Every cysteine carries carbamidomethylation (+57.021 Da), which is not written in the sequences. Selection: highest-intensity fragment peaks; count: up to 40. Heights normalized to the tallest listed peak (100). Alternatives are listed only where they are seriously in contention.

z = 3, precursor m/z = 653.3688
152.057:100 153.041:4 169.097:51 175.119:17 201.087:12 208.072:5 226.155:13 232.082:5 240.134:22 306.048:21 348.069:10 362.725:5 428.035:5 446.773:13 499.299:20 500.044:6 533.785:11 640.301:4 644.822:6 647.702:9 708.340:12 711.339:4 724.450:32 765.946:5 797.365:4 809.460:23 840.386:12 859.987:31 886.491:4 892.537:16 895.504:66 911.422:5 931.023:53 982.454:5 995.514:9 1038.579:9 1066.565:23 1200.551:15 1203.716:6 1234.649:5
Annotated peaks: 169.097 (b2), 175.119 (y1), 226.155 (internal-PK), 240.134 (b3), 362.725 (y6++), 446.773 (y8++), 499.299 (y4), 533.785 (b12++), 724.450 (y6), 765.946 (y15++), 809.460 (y16++), 859.987 (y17++), 886.491 (y18-H2O++), 892.537 (y8), 895.504 (y18++), 931.023 (y19++), 1066.565 (b12), 1234.649 (b14)
Peptide call: PAATSTARPAAAPAPKPQVR, probability 0.99
Calculated monoisotopic mass: 1957.0857 Da
Intensity explained: 61%
Bond coverage: 9 of 19
Protein match: Sporulation related protein (SPO2925, Q5LPC3)
Position in protein: 112-131
Protein's organism: Ruegeria pomeroyi
Neutral mass: 1957.085 Da

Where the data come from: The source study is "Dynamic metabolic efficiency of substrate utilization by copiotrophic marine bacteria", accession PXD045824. Organisms in this study: Alteromonas macleodii and Ruegeria pomeroyi DSS-3. Sample conditions: strain: DSS-3; material: cells; medium: glucose + acetate. Enzyme used for proteolysis: trypsin. The experiment used Orbitrap Fusion as its mass spectrometer.